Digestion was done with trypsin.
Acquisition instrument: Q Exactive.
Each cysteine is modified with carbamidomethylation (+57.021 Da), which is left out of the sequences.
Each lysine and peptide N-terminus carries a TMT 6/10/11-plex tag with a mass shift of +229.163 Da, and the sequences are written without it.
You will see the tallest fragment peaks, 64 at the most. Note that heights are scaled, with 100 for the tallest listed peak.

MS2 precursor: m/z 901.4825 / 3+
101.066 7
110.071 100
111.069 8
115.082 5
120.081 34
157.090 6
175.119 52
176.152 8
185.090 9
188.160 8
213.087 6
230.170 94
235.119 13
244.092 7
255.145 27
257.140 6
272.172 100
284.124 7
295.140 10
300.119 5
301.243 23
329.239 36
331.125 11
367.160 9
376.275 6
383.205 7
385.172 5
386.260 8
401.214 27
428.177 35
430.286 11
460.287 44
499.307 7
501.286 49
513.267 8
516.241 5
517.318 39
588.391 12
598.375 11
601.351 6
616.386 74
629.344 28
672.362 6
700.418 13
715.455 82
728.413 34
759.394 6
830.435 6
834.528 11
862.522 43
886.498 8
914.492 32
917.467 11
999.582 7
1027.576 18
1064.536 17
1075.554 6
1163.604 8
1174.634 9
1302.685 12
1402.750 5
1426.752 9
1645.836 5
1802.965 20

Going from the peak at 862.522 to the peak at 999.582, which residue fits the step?
Here the gap is 137.060, a match for histidine (H) with its residue mass of 137.059.

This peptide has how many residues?
It contains 23 residues.

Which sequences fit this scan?
- VTSVVFHPSQDLVFSASPDATIR (0.99)

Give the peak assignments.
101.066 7 ?
110.071 100 imm(H)
111.069 8 ?
115.082 5 ?
120.081 34 imm(F)
157.090 6 ?
175.119 52 y1
176.152 8 ?
185.090 9 internal PS
188.160 8 ?
213.087 6 internal PD
230.170 94 intact tag
235.119 13 internal HP
244.092 7 internal QD
255.145 27 ?
257.140 6 ?
272.172 100 ?
284.124 7 internal PDA
295.140 10 ?
300.119 5 internal SPD
301.243 23 a1
329.239 36 b1
331.125 11 internal SQD
367.160 9 ?
376.275 6 ?
383.205 7 ?
385.172 5 internal PDAT
386.260 8 ?
401.214 27 ?
428.177 35 internal PSQD
430.286 11 b2
460.287 44 y4
499.307 7 b3-H2O
501.286 49 ?
513.267 8 ?
516.241 5 ?
517.318 39 b3
588.391 12 a4
598.375 11 b4-H2O
601.351 6 ?
616.386 74 b4
629.344 28 ?
672.362 6 y6
700.418 13 ?
715.455 82 b5
728.413 34 ?
759.394 6 y7
830.435 6 y8
834.528 11 a6
862.522 43 b6
886.498 8 ?
914.492 32 ?
917.467 11 y9
999.582 7 b7
1027.576 18 ?
1064.536 17 y10
1075.554 6 ?
1163.604 8 y11
1174.634 9 ?
1302.685 12 ?
1402.750 5 ?
1426.752 9 b11
1645.836 5 ?
1802.965 20 ?

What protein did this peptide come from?
Pre-mRNA-processing factor 19 (PRPF19, Q9UMS4), residues 267 to 289.

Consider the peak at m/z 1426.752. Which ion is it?
Ion b11 is the peak at m/z 1426.752: the first 11 residues (VTSVVFHPSQD), charge 1+.